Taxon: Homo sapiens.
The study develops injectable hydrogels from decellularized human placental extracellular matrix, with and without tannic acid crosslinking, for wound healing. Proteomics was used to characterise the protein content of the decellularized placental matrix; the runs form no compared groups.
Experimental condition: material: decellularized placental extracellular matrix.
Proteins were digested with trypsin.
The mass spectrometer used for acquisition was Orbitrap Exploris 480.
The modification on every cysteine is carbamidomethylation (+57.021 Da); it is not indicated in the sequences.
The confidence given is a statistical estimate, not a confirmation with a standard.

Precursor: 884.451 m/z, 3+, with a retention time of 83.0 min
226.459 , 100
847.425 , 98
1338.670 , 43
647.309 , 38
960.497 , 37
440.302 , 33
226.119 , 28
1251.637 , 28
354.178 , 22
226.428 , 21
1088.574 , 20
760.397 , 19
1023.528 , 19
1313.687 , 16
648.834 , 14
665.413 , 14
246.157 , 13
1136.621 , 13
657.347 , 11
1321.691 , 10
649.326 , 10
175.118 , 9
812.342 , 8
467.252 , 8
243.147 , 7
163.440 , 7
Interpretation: IRVAPQQDDLDSPQQISISNAEAR
Assignment confidence: 99%
Mods: none | Monoisotopic mass: 2650.3311 Da | Share of listed intensity explained: 68% | Bonds covered: 12 of 23 | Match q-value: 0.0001 | Source protein: Laminin subunit alpha-2 (LAMA2, P24043) | Position in protein: 552-575 | Organism: Homo sapiens
Annotation: y(1) at 175.118 | internal-PQ at 226.119 | y(2) at 246.157 | internal-PQQ at 354.178 | b(4) at 440.302 | y(6) at 647.309 | y(12)-NH3++ at 648.834 | y(12)++ at 657.347 | b(6) at 665.413 | y(7) at 760.397 | y(8) at 847.425 | b(9) at 1023.528 | y(10) at 1088.574 | b(10) at 1136.621 | b(11) at 1251.637 | y(12) at 1313.687 | b(12) at 1338.670